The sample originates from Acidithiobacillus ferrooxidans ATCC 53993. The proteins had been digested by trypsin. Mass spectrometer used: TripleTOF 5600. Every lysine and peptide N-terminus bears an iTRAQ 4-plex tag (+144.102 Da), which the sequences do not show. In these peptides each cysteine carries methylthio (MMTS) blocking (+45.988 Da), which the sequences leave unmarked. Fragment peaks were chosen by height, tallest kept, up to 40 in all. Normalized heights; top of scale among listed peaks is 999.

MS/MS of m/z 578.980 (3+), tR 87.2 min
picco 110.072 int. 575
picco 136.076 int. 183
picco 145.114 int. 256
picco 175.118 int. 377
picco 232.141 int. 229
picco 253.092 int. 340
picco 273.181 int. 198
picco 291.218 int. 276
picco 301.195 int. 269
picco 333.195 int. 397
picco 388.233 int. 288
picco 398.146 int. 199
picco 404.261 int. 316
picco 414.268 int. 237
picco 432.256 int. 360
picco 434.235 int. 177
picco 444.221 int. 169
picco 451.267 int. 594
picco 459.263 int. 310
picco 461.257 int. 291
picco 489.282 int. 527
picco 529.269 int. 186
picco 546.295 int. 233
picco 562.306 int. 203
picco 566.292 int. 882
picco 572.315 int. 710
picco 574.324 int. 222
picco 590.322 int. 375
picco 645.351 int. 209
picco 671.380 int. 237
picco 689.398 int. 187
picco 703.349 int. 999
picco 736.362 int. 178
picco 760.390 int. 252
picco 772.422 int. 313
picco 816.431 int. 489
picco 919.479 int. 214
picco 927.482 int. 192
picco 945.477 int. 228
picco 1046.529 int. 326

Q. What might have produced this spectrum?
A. STVGTVTEIHDYLR (99%)

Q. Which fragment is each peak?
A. 110.072 (immonium H); 136.076 (immonium Y); 175.118 (y1); 232.141 (b1); 253.092 (int. HD); 333.195 (b2); 404.261 (a3); 432.256 (b3); 434.235 (y3-NH3); 451.267 (y3); 489.282 (b4); 566.292 (y4); 572.315 (b5-H2O); 590.322 (b5); 671.380 (b6-H2O); 689.398 (b6); 703.349 (y5); 772.422 (b7-H2O); 816.431 (y6); 919.479 (b8); 927.482 (y7-H2O); 945.477 (y7); 1046.529 (y8)

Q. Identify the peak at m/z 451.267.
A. m/z 451.267 is due to y3, that is, the last 3 residues (YLR), charge 1+.

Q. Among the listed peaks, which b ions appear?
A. b1, b2, b3, b4, b5, b6 and b8.